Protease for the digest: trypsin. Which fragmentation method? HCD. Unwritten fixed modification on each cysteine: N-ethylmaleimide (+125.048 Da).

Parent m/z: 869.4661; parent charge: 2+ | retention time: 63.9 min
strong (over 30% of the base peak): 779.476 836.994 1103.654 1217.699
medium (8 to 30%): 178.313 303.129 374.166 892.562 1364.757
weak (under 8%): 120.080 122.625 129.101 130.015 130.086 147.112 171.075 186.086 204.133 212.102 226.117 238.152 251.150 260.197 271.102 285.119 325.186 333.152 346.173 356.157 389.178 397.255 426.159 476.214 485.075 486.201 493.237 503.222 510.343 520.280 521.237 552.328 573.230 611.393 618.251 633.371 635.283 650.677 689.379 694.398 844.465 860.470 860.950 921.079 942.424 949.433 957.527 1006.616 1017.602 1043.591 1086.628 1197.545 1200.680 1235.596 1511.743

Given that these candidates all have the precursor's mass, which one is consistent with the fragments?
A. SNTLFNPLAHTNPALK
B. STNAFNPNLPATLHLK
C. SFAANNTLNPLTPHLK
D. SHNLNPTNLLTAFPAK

B, namely STNAFNPNLPATLHLK. Matched b and y ions by option: 3 for A, 16 for B, 3 for C and 1 for D.

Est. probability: 99%
Peak labels:
120.080  F immonium
129.101  y1-H2O
130.086  y1-NH3
147.112  y1
171.075  b2-H2O
186.086  NA internal
212.102  NP internal
251.150  LH internal
260.197  y2
285.119  b3-H2O
303.129  b3
325.186  PNL internal
333.152  NAF internal
346.173  a4
356.157  b4-H2O
374.166  b4
397.255  y3
493.237  a5
503.222  b5-H2O
510.343  y4
521.237  b5
552.328  y10++
611.393  y5
618.251  b6-NH3
633.371  PATLHL internal
635.283  b6
779.476  y7
860.470  p-H2O++
860.950  p-NH3++
892.562  y8
942.424  b9-NH3
1006.616  y9
1086.628  y10-NH3
1103.654  y10
1200.680  y11-NH3
1217.699  y11
1364.757  y12